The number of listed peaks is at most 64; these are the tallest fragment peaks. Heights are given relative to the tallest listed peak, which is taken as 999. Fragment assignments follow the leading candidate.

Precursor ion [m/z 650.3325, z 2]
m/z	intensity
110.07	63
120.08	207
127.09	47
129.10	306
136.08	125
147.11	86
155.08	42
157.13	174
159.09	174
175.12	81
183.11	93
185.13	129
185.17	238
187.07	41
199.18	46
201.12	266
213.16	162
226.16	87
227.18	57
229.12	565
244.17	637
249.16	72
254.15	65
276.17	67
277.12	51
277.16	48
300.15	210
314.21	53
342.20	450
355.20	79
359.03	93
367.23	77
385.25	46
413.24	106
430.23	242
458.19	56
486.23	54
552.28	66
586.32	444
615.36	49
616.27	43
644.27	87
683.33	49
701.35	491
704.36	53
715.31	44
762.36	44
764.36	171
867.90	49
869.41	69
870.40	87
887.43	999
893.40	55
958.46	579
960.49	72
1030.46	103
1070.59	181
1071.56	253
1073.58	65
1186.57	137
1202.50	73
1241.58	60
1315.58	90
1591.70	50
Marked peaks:
  147.11 y1
  244.17 y2
  430.23 y4
  586.32 y6
  701.35 y7
  887.43 y8
  958.46 y9
  1071.56 y10
  1186.57 y11
  229.12 b2
  342.20 b3
  413.24 b4
  129.10 y1-H2O
  226.16 y2-H2O
  355.20 y3-H2O
  683.33 y7-H2O
  870.40 y8-NH3
  201.12 a2
  314.21 a3
  385.25 a4
  157.13 int LA-CO
  185.13 int LA
  187.07 int GE
  300.15 int DLA
  486.23 int DLAW
  159.09 immonium W
Sequence: LDLAWDGVGEPK (prob. 99%)
Modifications: none
Calculated monoisotopic mass: 1298.6507 Da
Mass error: -0.2 ppm
Matched intensity: 68%
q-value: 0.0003

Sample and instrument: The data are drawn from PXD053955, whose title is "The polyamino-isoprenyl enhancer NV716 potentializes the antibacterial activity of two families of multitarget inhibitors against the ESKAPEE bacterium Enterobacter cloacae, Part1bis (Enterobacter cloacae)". The sample was obtained from Enterobacter cloacae. Conditions of this sample: strain: ATCC 23355; material: cell lysate; extract: streptavidin enrichment of click-labelled proteins. For digestion, trypsin was used. The mass spectrometer used for acquisition was Q Exactive Plus. Fragments with a clear isotope pattern were recalculated as singly charged ions.